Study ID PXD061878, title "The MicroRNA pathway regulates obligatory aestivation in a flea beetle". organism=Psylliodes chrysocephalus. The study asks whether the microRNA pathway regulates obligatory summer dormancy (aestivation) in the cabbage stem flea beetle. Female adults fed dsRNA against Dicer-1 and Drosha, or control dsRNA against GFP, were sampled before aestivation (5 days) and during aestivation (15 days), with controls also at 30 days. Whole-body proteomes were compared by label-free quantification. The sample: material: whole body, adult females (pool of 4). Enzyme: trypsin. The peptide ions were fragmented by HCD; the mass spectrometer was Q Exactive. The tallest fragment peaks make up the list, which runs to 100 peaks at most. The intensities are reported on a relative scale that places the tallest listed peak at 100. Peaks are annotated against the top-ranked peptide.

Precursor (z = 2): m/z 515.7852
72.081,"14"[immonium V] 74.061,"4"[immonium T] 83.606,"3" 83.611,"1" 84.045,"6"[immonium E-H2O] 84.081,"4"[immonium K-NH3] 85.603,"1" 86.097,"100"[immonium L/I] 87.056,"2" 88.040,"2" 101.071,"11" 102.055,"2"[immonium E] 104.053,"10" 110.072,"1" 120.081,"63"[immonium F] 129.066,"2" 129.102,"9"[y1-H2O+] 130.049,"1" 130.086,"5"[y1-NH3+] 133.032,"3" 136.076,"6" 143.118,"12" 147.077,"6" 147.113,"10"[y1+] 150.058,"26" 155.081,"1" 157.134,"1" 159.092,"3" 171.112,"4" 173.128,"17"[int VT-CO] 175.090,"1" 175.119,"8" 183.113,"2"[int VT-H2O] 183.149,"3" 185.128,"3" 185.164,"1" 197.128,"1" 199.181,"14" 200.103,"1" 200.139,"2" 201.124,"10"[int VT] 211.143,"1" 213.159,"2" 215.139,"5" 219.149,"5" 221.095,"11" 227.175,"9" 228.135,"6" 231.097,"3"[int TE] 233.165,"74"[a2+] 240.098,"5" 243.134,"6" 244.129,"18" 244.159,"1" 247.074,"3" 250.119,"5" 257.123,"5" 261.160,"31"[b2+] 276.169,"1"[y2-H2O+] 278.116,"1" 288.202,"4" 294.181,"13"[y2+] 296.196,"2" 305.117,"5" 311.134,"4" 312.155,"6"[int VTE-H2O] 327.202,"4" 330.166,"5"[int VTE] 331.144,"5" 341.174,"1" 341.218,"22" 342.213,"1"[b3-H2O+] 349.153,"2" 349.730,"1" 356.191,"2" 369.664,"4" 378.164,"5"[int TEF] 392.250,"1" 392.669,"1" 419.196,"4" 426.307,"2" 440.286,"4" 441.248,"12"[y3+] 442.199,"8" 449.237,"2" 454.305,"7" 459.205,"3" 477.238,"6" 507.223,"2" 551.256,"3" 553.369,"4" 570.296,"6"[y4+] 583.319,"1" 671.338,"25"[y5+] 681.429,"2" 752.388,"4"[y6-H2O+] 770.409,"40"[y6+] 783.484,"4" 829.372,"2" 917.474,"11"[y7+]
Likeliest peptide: LFVTEFFK
Assignment confidence: almost certain
Other contenders: none found
Mods: none
Explained intensity: 60%
Source protein: ADP-ribosylhydrolase ARH3 (PSYICH_LOCUS11639, A0A9P0GF14)
Position in protein: 98-105
Protein's organism: Psylliodes chrysocephalus
Observed mass: 1029.556 Da
Residues the ladder does not order: none